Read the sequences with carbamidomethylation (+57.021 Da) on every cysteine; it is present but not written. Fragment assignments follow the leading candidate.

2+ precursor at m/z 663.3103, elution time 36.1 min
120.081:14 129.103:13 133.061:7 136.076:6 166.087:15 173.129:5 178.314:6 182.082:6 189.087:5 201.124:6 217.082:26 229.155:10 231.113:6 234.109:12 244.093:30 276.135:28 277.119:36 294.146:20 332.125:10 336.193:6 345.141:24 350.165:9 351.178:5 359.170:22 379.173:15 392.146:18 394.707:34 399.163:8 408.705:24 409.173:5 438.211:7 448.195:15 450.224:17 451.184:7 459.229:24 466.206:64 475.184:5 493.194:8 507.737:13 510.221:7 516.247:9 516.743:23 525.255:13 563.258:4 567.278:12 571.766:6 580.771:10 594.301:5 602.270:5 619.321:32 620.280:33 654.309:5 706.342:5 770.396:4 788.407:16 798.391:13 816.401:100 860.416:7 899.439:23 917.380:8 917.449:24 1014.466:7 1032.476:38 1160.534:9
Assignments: 166.087 is y1 | 294.146 is y2 | 409.173 is y3 | 510.221 is y4 | 706.342 is y6 | 860.416 is y8 | 379.173 is b4 | 466.206 is b5 | 563.258 is b6 | 620.280 is b7 | 359.170 is b8²⁺ | 816.401 is b9 | 408.705 is b9²⁺ | 917.449 is b10 | 459.229 is b10²⁺ | 1032.476 is b11 | 516.743 is b11²⁺ | 1160.534 is b12 | 580.771 is b12²⁺ | 276.135 is y2-H2O | 277.119 is y2-NH3 | 392.146 is y3-NH3 | 493.194 is y4-NH3 | 448.195 is b5-H2O | 602.270 is b7-H2O | 350.165 is b8-H2O²⁺ | 798.391 is b9-H2O | 899.439 is b10-H2O | 450.224 is b10-H2O²⁺ | 1014.466 is b11-H2O | 507.737 is b11-H2O²⁺ | 571.766 is b12-H2O²⁺ | 351.178 is a4 | 438.211 is a5 | 788.407 is a9 | 654.309 is parent-H2O²⁺ | 173.129 is int VT-CO | 189.087 is int TD-CO | 201.124 is int VT | 217.082 is int TD | 244.093 is int DQ | 345.141 is int TDQ | 567.278 is int PGPVTD | 120.081 is imm F
Hits: {"SGPHSPGPVTDQF": 0.99}
Modified residues: none
Formula: C58H84N16O20
Calculated monoisotopic mass: 1324.6048 Da
Intensity explained: 80%
Source protein: FRAS1-related extracellular matrix protein 2 (FREM2, Q5SZK8)
Protein positions: 658-670
Organism: Homo sapiens
Observed mass: 1324.606 Da
Residues the ladder does not order: S1-H4

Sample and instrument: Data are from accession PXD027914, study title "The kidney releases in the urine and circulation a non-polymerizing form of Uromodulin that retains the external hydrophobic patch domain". The sample derives from Homo sapiens. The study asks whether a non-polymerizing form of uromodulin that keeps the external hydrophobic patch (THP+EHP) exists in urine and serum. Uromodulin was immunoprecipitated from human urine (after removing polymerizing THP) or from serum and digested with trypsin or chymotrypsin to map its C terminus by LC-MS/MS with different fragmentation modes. Sample conditions: method: Orbitrap Fusion Lumos, chymotrypsin digest, EThcD. Proteins were cut into peptides with chymotrypsin. Spectra were acquired by HCD fragmentation.